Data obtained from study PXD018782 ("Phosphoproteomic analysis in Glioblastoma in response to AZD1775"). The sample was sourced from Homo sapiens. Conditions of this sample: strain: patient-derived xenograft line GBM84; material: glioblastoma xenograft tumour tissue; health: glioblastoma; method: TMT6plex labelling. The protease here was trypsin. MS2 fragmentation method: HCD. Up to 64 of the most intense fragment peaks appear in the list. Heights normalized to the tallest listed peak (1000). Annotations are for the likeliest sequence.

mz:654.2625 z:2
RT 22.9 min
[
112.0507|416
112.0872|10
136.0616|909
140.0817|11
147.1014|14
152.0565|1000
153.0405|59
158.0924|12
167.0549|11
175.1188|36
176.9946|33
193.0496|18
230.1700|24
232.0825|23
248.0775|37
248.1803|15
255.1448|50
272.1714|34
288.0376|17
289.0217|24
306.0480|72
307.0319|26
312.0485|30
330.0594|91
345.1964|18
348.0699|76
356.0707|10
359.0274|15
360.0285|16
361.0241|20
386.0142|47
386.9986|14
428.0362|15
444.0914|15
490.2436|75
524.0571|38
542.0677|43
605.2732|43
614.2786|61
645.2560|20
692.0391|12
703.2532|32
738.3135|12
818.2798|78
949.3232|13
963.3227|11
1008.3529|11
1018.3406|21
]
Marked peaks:
175.1188,y1+ +R
272.1714,y2+ +P
490.2436,y4+ +MS
605.2732,y5+ +D
963.3227,y7+ +Y[Phospho]D
345.1964,b1+ +[TMT6plex]-D
703.2532,b3+ +Y[Phospho]D
818.2798,b4+ +D
949.3232,b5+ +M
158.0924,y1-NH3+
255.1448,y2-NH3+
1018.3406,b6-H2O+
645.2560,precursor-H2O++
112.0872,imm(R-NH3)
230.1700,tag ion
Interpretation: [TMT6plex]-DY[Phospho]DDMSPR
ID confidence: 0.90
Could also be: n/a
Mods: a TMT 6/10/11-plex tag on the N-terminus and phosphorylation on Y2
Chemical formula: C48[13C]4H80N12[15N]O22PS
Matched intensity: 13%
Cleavages seen: 6 of 7
Neutral mass: 1306.510 Da